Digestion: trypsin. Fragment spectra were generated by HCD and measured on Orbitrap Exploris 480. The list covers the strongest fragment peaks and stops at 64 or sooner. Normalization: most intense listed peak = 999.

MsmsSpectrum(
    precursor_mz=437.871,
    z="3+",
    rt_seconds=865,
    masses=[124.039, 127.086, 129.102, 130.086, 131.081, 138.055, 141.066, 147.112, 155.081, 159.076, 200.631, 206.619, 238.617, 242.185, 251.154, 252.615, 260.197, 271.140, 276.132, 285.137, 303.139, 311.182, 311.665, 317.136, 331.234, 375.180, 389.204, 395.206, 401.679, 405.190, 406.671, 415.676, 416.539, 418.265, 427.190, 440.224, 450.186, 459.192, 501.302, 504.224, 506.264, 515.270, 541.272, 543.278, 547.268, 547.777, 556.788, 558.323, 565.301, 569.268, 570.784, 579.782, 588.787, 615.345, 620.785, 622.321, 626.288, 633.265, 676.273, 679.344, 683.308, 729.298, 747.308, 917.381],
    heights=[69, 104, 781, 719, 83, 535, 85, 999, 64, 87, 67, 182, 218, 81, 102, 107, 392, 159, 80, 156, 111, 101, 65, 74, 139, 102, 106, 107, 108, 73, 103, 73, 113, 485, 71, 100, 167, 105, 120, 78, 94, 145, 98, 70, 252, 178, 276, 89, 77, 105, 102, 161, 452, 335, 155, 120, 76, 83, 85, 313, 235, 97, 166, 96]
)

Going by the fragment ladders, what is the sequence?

Given a precursor m/z of 437.871 and a charge of 3+, the neutral mass equals 1310.591 Da.

The y ions, taken from the C-terminus, build up from water plus a proton (19.018):
y1 147.112: +128.094 = K
y2 260.197: +113.085 = L/I
y3 331.234: +71.037 = A
y4 418.265: +87.031 = S
y5 565.301: +147.036 = M(+15.99)
y6 622.321: +57.020 = G
y7 679.344: +57.023 = G
Between the last y ion and the whole peptide (MH+): 632.25 = residues not identified by this step

b series (read from the N-terminus; start 1.007, a proton):
b? 375.180: +374.173 = residues not identified by this step
b? 504.224: +129.044 = E
b? 633.265: +129.041 = E
b? 747.308: +114.043 = perhaps N, or G + G

So far the sequence reads <gap 374.173>EEGGM[+15.9949]SALK, with masses in place of the unread parts. I and L are not distinguished.

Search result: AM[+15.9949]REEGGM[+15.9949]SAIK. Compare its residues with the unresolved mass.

374.173 = AM[+15.9949]R (calculated 374.174)
The whole peptide comes to 1310.596 Da, against 1310.591 measured.

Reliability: confident
Assigned peaks:
129.102  y1-H2O+
130.086  y1-NH3+
147.112  y1+
155.081  b2-CH4SO+
200.631  y4-H2O++
242.185  y2-H2O+
252.615  b4++
260.197  y2+
311.182  b3-CH4SO+
311.665  y6++
317.136  b5++
331.234  y3+
375.180  b3+
416.539  prec-CH4SO+++
418.265  y4+
440.224  b4-CH4SO+
501.302  y5-CH4SO+
504.224  b4+
515.270  y10-CH4SO++
547.268  y10++
558.323  y6-CH4SO+
565.301  y5+
569.268  b5-CH4SO+
588.787  y11-CH4SO++
615.345  y7-CH4SO+
620.785  y11++
622.321  y6+
626.288  b6-CH4SO+
633.265  b5+
679.344  y7+
683.308  b7-CH4SO+
729.298  b7-H2O+
747.308  b7+
917.381  b9-CH4SO+